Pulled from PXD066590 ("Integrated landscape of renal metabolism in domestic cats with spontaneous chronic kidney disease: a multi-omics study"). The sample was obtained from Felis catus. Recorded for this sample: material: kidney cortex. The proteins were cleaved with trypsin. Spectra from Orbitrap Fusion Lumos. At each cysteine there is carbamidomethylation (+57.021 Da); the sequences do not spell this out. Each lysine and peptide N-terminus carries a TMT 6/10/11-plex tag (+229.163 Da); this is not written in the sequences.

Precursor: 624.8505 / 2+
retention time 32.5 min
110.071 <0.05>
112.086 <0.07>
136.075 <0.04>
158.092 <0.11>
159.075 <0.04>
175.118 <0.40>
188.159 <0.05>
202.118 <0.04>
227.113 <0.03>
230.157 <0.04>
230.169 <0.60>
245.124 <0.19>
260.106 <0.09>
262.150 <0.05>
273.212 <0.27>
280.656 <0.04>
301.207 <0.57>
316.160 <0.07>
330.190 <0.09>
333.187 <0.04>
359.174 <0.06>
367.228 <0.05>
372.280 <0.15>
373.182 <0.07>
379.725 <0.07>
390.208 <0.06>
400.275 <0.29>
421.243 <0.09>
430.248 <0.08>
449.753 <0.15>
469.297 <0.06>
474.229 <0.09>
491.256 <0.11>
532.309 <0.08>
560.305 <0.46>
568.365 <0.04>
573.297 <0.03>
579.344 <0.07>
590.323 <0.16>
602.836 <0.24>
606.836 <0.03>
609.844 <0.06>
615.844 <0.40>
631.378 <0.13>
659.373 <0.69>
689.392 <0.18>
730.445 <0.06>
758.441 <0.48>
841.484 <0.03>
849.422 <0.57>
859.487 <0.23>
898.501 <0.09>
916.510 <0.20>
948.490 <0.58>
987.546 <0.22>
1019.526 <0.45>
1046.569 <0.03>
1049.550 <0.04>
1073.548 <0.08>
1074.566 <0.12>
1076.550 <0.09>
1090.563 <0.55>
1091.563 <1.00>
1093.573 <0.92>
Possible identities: {"AVCVVTGASR": "secure"}
Molecular formula: C49[13C]4H94N15[15N]O16S | Monoisotopic mass: 1247.6859 Da | Matched intensity: 63% | Species: Felis catus | Order taken from the database: none
Labelled peaks:
mz,ion
659.37,b4
230.17,intact tag
948.49,y9
301.21,b1
849.42,y8
758.44,b5
560.31,b3
175.12,y1
615.84,precursor-18(2+)
400.28,b2
273.21,a1
859.49,b6
987.55,b8
916.51,b7
245.12,y2-17
689.39,y7
590.32,y6
372.28,a2
631.38,a4
491.26,y5
158.09,y1-17
474.23,y5-17
898.50,b7-18
260.11,int VC
532.31,a3
316.16,y3-17
112.09,immonium R-17
373.18,y4-17
359.17,int VCV
390.21,y4
730.45,a5
262.15,y2
333.19,y3
159.08,int TG
841.48,b6-18
573.30,y6-17